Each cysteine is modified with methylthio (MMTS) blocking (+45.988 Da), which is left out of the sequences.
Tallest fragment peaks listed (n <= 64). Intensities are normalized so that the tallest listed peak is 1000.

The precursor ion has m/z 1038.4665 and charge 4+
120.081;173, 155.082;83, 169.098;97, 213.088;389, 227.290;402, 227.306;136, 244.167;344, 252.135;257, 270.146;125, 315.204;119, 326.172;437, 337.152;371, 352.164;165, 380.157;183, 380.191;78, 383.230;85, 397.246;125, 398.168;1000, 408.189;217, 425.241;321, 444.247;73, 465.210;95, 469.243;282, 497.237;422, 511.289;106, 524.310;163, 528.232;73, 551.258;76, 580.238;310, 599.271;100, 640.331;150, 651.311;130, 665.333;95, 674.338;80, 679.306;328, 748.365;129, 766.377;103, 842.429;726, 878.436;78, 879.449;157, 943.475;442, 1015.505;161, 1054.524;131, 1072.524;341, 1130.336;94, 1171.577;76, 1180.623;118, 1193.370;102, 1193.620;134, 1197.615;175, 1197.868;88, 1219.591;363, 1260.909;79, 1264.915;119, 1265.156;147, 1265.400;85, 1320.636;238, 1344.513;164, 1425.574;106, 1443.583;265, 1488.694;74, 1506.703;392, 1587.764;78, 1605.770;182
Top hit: (pyro)-QAPGAGDVPATIQEEDDDDDVPDLVVGETFETPATEEAPK
Certainty: 90%
Modified residues: cyclisation to pyroglutamate on the N-terminus; Formula: C177H268N42O73; Monoisotopic mass: 4149.8550 Da; Mass error: -4.4 ppm; Protein: Nascent polypeptide-associated complex subunit beta (At1g73230, Q9CAT7); Species: Arabidopsis thaliana; Neutral mass: 4149.837 Da; Stretches of unproven order: Q1-G4, P9-V21, P22-V25, G27-E28, P33-A34, T35-E36, P39-K40
Peaks accounted for: 120.081: Imm-F, 155.082: a2, 169.098: internal-AP, 213.088: internal-PD, 244.167: y2, 252.135: a3, 270.146: internal-PAT, 315.204: y3, 326.172: internal-PDL, 337.152: b4, 380.191: a5, 383.230: internal-PATI, 398.168: internal-PGAGD, 408.189: b5, 425.241: internal-VPDL, 444.247: y4, 465.210: b6, 497.237: internal-PGAGDV, 511.289: internal-PATIQ, 524.310: internal-PDLVV, 528.232: internal-PATEE, 580.238: b7, 599.271: internal-PATEEA, 640.331: internal-PATIQE, 651.311: a8, 674.338: y6, 679.306: b8, 842.429: y8, 943.475: y9, 1015.505: y19++, 1072.524: y10, 1171.577: b13-H2O, 1219.591: y11, 1320.636: y12, 1488.694: y14-H2O, 1506.703: y14, 1587.764: y15-H2O, 1605.770: y15

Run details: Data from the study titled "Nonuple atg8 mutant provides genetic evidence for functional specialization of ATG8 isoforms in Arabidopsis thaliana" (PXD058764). Species sampled: Arabidopsis thaliana. Conditions of this sample: strain: Col-0; material: seedlings, 7-day-old; extract: streptavidin pull-down of biotinylated proteins, on-bead trypsin digest. The digest was prepared with trypsin. MS instrument: Orbitrap Exploris 480 | fragmentation: HCD.